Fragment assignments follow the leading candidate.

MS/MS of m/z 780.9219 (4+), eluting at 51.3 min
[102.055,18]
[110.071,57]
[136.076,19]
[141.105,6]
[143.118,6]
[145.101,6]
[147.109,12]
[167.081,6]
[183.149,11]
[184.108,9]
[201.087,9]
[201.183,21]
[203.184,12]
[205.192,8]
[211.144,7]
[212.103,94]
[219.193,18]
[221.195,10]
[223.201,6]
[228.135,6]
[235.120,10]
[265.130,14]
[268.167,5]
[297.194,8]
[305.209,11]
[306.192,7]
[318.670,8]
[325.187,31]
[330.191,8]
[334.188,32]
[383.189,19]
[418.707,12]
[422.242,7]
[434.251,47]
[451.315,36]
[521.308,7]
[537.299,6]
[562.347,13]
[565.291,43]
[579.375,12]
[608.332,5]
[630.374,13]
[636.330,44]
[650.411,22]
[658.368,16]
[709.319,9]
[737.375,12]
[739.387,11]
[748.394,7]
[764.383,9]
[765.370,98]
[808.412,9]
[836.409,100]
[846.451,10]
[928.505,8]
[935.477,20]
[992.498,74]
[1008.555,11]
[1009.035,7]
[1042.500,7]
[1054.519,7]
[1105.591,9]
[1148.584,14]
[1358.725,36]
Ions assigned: y1 +K[iTRAQ8plex] = 451.32, y2 +Q = 579.38, y3 +A = 650.41, y5 +YD = 928.51, y7 +GY = 1148.58, y9 +PI = 1358.73, y10(2+) +H = 748.39, y12(2+) +PV = 846.45, b1 +[iTRAQ8plex]-E = 434.25, b2 +M = 565.29, b3 +A = 636.33, b4 +E = 765.37, b5 +A = 836.41, b6 +V = 935.48, b7 +G = 992.50, b8 +L = 1105.59, y2-NH3 = 562.35, y10-H2O(2+) = 739.39, a2 = 537.30, a3 = 608.33, a4 = 737.38, a5 = 808.41, internal LP-CO = 183.15, internal PN-CO = 184.11, internal AE = 201.09, internal LP = 211.14, internal PN = 212.10, internal NI = 228.14, internal HP = 235.12, internal GLP = 268.17, internal LPN = 325.19, internal PVH = 334.19, internal PNIPV = 521.31, internal PNIPVH = 658.37, internal PIGYYD = 709.32, imm. E = 102.06, imm. H = 110.07, imm. Y = 136.08, cleaved tag = 305.21
Putative peptide: [iTRAQ8plex]-EMAEAVGLPNIPVHPIGYYDAQK[iTRAQ8plex] (confidence 0.99)
Modified residues: an iTRAQ 8-plex tag on the N-terminus and an iTRAQ 8-plex tag on K23
Chemical formula: C128[13C]14H222N34[15N]2O40S
Monoisotopic mass: 3119.6575 Da
Bond coverage: 16 of 22
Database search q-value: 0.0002
Source protein: Glutamate carboxypeptidase 2 (FOLH1, A0A452EHA5)
Protein positions: 282-304
Species: Capra hircus
Neutral mass: 3119.658 Da

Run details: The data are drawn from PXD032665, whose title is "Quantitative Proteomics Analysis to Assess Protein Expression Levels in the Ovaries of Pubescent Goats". Derived from Capra hircus. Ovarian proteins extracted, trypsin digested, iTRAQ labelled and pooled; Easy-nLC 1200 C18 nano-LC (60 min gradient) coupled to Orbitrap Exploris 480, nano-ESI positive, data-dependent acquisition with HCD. Proteolysis: trypsin.